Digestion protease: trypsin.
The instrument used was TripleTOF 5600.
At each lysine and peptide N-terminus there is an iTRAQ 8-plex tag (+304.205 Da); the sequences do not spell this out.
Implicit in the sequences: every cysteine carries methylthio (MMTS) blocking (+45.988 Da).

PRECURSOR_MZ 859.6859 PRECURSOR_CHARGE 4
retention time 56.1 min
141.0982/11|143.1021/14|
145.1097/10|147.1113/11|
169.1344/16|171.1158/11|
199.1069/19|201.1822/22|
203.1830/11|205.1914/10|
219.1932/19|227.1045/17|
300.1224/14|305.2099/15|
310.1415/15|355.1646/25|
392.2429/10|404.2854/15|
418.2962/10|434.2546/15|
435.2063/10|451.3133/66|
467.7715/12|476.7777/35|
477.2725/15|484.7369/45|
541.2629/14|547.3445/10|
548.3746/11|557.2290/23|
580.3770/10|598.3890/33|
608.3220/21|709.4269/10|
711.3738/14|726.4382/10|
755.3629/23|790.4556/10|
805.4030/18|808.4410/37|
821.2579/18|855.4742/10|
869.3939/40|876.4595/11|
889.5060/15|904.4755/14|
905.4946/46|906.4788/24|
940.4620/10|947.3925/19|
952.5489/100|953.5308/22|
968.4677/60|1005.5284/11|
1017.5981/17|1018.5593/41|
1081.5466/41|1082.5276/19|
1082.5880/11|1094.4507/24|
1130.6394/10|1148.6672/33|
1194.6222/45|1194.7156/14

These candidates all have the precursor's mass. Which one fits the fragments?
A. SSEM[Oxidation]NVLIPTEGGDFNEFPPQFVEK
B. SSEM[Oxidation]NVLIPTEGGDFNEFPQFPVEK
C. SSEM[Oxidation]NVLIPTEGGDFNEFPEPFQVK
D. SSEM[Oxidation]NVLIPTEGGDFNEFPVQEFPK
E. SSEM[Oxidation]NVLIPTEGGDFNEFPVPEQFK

Answer: E
b and y ion matches: 9 for A, 9 for B, 9 for C, 12 for D and 14 for E.

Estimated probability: 99%
Fragment annotation: 451.31 [y1 +K], 598.39 [y2 +F], 726.44 [y3 +Q], 855.47 [y4 +E], 952.55 [y5 +P], 476.78 [y5++], 1148.67 [y7 +PV], 392.24 [b1 +S], 608.32 [b3 +SE], 755.36 [b4 +M[Oxidation]], 869.39 [b5 +N], 968.47 [b6 +V], 1081.55 [b7 +L], 1194.62 [b8 +I], 580.38 [y2-H2O], 709.43 [y3-NH3], 467.77 [y5-H2O++], 1130.64 [y7-H2O], 805.40 [b5-CH4SO], 199.11 [internal PT], 227.10 [internal PE], 305.21 [tag ion]